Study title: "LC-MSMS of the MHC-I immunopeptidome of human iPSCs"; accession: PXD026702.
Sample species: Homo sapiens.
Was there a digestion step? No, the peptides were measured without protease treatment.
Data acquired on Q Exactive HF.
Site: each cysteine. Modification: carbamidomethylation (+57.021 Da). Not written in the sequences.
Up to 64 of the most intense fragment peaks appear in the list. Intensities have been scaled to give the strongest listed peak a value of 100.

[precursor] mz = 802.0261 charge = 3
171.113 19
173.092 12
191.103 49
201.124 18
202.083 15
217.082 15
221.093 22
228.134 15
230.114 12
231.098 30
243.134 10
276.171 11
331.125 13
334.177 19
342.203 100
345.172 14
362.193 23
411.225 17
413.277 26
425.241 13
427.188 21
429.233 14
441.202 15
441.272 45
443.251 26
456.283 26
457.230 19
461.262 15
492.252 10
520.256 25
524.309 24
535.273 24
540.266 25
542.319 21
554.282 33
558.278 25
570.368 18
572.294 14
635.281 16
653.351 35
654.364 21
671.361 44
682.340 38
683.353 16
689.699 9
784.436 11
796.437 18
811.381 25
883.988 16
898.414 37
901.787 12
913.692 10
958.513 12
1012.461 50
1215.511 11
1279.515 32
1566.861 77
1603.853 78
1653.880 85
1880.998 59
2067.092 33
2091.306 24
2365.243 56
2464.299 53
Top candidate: YGLWDTNDEQGLNSEFKSETA
Chance of being right: 99%
Not ruled out: -
Mods: none
Error: +2.6 ppm
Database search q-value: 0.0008
Source protein: YLP motif-containing protein 1 (YLPM1, P49750)
Taxon: Homo sapiens
Precursor neutral mass: 2403.056 Da
Residues whose order the peaks leave open: Y1-G2, T6-G11, K17-E19, T20-A21
Annotation: y2-H2O (173.092), y2 (191.103), b2 (221.093), int(DTN) (331.125), b3 (334.177), y8-NH3++ (441.202), b4 (520.256), y5 (535.273), b5 (635.281), y6 (682.340), y7 (811.381), y8 (898.414), y9 (1012.461), b11 (1279.515)